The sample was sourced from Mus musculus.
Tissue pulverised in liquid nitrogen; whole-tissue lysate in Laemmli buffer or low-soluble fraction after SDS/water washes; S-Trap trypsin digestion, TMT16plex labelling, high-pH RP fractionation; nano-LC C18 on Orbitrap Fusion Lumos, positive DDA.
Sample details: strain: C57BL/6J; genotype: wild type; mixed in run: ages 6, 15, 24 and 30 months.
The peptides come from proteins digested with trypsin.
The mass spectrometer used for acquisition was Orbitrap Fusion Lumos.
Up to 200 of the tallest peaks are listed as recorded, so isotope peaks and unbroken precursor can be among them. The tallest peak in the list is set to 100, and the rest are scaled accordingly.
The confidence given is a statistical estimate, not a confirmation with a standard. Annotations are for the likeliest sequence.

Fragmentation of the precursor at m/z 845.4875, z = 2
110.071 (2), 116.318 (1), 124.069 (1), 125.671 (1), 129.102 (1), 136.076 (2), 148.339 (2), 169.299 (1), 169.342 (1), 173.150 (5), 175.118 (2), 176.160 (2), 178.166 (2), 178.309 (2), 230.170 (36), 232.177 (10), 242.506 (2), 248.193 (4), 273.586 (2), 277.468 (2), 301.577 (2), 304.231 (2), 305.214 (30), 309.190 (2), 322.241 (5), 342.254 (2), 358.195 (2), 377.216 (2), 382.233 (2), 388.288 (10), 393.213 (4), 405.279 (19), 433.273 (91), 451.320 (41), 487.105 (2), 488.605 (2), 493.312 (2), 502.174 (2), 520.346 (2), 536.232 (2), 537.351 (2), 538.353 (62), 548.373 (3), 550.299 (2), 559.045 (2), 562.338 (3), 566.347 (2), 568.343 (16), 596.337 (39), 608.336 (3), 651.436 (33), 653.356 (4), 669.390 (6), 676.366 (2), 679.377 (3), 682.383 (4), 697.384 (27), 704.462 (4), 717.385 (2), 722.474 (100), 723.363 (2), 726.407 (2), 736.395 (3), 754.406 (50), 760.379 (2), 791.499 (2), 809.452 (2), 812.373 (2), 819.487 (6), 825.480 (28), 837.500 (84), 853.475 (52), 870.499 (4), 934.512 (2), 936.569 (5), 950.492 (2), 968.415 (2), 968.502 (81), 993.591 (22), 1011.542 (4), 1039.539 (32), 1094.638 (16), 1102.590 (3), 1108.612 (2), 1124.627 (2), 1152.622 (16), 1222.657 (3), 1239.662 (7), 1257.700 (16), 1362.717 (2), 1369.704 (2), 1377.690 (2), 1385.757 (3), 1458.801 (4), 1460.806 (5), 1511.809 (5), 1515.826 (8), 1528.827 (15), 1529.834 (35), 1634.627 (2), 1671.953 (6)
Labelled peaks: [(451.32, "y1"), (538.35, "y2"), (651.44, "y3"), (722.47, "y4"), (837.50, "y5"), (936.57, "y6"), (993.59, "y7"), (1094.64, "y8"), (1257.70, "y9"), (433.27, "b1"), (596.34, "b2"), (697.38, "b3"), (754.41, "b4"), (853.48, "b5"), (968.50, "b6"), (1039.54, "b7"), (1152.62, "b8"), (1239.66, "b9"), (520.35, "y2-18"), (704.46, "y4-18"), (819.49, "y5-18"), (679.38, "b3-18"), (736.40, "b4-18"), (950.49, "b6-18"), (405.28, "a1"), (568.34, "a2"), (669.39, "a3"), (726.41, "a4"), (825.48, "a5"), (1011.54, "a7"), (1124.63, "a8"), (136.08, "immonium Y"), (305.21, "whole tag")]
Best candidate: (tmtpro)-QYTGVN(deam)AISK(tmtpro)
Assignment confidence: near certain
Formula: C63[13C]14H126N14[15N]4O23
Mass error: +0.6 ppm
Share of listed intensity explained: 77%
Bond coverage: 9 of 9
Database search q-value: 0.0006
Protein match: Actin-related protein 3 (Actr3, Q99JY9)
Residues: 255-264
Species: Mus musculus
Order not fixed by the main ion series: none